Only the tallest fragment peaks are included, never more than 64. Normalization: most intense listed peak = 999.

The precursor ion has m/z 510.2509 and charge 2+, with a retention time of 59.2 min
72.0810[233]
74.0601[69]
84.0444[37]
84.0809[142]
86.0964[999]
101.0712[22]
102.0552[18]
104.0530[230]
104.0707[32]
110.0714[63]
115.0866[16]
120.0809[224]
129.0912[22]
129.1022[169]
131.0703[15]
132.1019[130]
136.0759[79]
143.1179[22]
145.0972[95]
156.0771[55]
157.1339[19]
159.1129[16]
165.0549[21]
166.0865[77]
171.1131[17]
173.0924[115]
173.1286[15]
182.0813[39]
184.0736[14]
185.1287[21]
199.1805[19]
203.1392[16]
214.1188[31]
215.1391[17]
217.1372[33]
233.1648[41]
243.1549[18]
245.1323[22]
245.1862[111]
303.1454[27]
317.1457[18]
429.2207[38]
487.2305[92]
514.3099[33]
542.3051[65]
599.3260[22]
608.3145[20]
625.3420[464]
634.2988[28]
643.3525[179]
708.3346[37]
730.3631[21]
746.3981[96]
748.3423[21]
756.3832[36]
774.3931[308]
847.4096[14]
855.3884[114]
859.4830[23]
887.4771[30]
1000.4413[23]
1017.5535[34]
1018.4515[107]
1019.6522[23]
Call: TAVNFPSFH
Probability correct: 99%
Mods: none | Calculated monoisotopic mass: 1018.4872 Da | Precursor error: +0.0 ppm | Explained intensity: 20% | Backbone bonds with an ion: 6 of 8 | Precursor neutral mass: 1018.487 Da | Residues whose order the peaks leave open: T1-A2, P6-S7
Explained peaks:
- Imm-V, 72.0810
- a1, 74.0601
- Imm-H, 110.0714
- Imm-F, 120.0809
- a2, 145.0972
- y1, 156.0771
- b2, 173.0924
- y2, 303.1454
- y4, 487.2305
- y5, 634.2988
- y6, 748.3423
- y7, 847.4096

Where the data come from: The study covers Homo sapiens and Human immunodeficiency virus 1. Experimental condition: strain: CD4.221-C*12:02; material: B lymphoblastoid cells; treatment: HIV-1 NL4-3 PolV472A infection; genotype: virus Pol V472A mutant; time: 3 days post infection; extract: HLA class I peptides (W6/32 immunoprecipitation); fraction: even fraction pool. A protease was not used on the sample before the peptides were measured. Source instrument: Q Exactive HF.